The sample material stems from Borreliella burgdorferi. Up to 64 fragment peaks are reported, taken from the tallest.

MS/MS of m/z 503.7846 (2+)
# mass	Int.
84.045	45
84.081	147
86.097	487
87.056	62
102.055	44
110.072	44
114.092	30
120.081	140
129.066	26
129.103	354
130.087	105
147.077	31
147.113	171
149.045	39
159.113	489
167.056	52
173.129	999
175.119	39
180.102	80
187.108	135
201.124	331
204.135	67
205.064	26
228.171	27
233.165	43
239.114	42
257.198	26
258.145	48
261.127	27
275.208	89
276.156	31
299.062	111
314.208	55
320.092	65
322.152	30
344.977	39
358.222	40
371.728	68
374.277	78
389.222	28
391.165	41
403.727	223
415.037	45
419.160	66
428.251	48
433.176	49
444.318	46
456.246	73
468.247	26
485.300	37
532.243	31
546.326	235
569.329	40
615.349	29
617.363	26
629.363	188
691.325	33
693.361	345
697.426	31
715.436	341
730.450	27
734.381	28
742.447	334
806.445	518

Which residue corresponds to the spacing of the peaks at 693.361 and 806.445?
Measured gap 113.084 versus residue mass 113.084: a match to leucine or isoleucine (L/I).

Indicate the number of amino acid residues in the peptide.
9 residues in total.

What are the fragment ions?
147.113 (y(1) +K), 275.208 (y(2) +K), 374.277 (y(3) +V), 546.326 (y(5) +GD), 693.361 (y(6) +M[Oxidation]), 806.445 (y(7) +I), 403.727 (y(7)^2+), 201.124 (b(2) +SI), 314.208 (b(3) +I), 129.103 (y(1)-H2O), 130.087 (y(1)-NH3), 257.198 (y(2)-H2O), 629.363 (y(6)-CH4SO), 742.447 (y(7)-CH4SO), 371.728 (y(7)-CH4SO^2+), 173.129 (a(2)), 205.064 (int. M[Oxidation]G), 228.171 (int. VK), 261.127 (int. IM[Oxidation]), 320.092 (int. M[Oxidation]GD), 419.160 (int. M[Oxidation]GDV), 433.176 (int. IM[Oxidation]GD), 84.081 (immonium K-NH3), 86.097 (immonium L/I)

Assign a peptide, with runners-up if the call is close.
SIIM[Oxidation]GDVKK
Conf.: 0.99
Close rivals: none in contention

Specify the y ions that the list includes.
y1, y2, y3, y5, y6 and y7.